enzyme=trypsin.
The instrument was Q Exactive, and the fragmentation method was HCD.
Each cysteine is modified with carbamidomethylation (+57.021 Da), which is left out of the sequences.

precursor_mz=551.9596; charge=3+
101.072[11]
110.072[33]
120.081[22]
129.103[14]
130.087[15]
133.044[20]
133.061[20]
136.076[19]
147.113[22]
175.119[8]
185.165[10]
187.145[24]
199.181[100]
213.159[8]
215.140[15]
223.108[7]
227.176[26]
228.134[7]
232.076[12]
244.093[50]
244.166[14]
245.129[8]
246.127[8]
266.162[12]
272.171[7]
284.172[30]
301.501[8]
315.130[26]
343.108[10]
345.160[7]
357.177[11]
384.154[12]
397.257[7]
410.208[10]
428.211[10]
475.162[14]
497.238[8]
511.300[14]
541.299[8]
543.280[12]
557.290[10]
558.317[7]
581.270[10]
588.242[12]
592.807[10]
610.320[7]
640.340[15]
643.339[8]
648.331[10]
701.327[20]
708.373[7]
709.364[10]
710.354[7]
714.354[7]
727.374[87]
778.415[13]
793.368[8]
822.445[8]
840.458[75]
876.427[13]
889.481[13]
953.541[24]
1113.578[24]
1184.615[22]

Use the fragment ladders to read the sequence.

The precursor at m/z 551.9596 with charge 3+ has a neutral mass of 1652.857 Da.

From the C-terminus, the y series, with water plus one proton (19.018) as its origin:
y1 147.113: +128.095 = K
y2 284.172: +137.059 = H
y3 397.257: +113.085 = L/I
y4 511.300: +114.043 = N
y5 640.340: +129.040 = E
y6 727.374: +87.034 = S
y7 840.458: +113.084 = L/I
y8 953.541: +113.083 = L/I
y9 1113.578: +160.037 = C(+57.02)
y10 1184.615: +71.037 = A
Remainder from the last y ion to MH+: 469.25 = a stretch that the mass alone does not identify

Starting from a proton (1.007), the b series reads from the N-terminus:
b2 227.176: +226.169 = maybe L/I + L/I
b 541.299: +314.123 = a gap that fits Q + W (order open)
b 701.327: +160.028 = C(+57.02)

Given the precursor mass, the b ion at 227.176 and the y ion at 1184.615 break bonds that are 243.08 apart: a gap that fits D + Q, or E + N (order open)

So far the sequence reads <gap 226.169><gap 243.08>ACLLSENLHK, with masses in place of the unread parts. Leu and Ile weigh the same, so both are written L.

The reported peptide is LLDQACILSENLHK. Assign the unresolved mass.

226.169: LL, 226.168 by calculation
243.08: DQ, 243.086 by calculation
Its calculated mass is 1652.856 Da, and the precursor gives 1652.857.

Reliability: very high
Annotation: y1 147.113, y2 284.172, y3 397.257, y4 511.300, y5 640.340, y6 727.374, y7 840.458, y8 953.541, y9 1113.578, y9++ 557.290, y10 1184.615, y10++ 592.807, y12++ 714.354, b2 227.176, b5 541.299, b6 701.327, y1-H2O 129.103, y1-NH3 130.087, y2-H2O 266.162, y6-H2O 709.364, y6-NH3 710.354, y7-H2O 822.445, y11-NH3++ 648.331, a2 199.181, int(NL) 228.134, int(AC) 232.076, int(DQ) 244.093, int(DQA) 315.130, int(ACI) 345.160, int(LDQ) 357.177, int(LDQA) 428.211, int(DQAC) 475.162, immonium Q 101.072, immonium H 110.072, immonium C(cam) 133.044